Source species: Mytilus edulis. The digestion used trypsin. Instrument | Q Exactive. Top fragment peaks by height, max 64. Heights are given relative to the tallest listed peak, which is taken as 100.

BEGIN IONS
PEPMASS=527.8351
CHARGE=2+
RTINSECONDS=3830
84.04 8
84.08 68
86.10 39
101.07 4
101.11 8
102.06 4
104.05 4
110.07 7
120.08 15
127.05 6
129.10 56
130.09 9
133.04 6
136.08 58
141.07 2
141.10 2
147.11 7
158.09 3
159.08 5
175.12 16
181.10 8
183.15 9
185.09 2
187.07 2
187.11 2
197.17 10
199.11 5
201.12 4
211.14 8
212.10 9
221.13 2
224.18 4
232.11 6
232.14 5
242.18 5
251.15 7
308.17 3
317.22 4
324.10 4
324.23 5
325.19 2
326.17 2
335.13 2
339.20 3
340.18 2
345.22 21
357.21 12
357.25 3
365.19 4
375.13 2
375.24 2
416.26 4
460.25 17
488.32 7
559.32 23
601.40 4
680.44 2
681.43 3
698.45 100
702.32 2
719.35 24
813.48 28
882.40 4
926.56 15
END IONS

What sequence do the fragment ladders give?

Taking the precursor at m/z 527.8351 with its charge of 2+, we get a neutral mass of 1053.656 Da.

The y ions, taken from the C-terminus, build up from water plus a proton (19.018):
y1 175.12: +156.10 = R
y3 375.24: +200.12 = a gap, perhaps L/I + S, or T + V
y4 488.32: +113.08 = L/I
y5 601.40: +113.08 = L/I
y6 698.45: +97.05 = P
y7 813.48: +115.03 = D
y8 926.56: +113.08 = L/I
From the last y ion to the intact peptide (MH+): 128.10 = K

We read the b series from the N-terminus, starting from a proton (1.007):
b2 242.18: +241.17 = a gap, perhaps K + L/I
b3 357.21: +115.03 = D

These singly charged ions give only part of the sequence: KLDPLL(200.12 Da)R. Leu and Ile weigh the same, so both are written L.

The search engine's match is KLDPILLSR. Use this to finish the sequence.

LS weighs 200.116, for the gap of 200.12.
Calculated mass 1053.655 Da; observed 1053.656 Da.

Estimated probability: 0.99
Matched peaks:
mz,ion
84.08,imm. K-NH3
86.10,imm. L/I
101.11,a1
158.09,y1-NH3
175.12,y1
224.18,b2-H2O
242.18,b2
324.23,int. PIL
326.17,int. LDP
339.20,b3-H2O
340.18,b3-NH3
357.21,b3
375.24,y3
488.32,y4
601.40,y5
681.43,y6-NH3
698.45,y6
813.48,y7
926.56,y8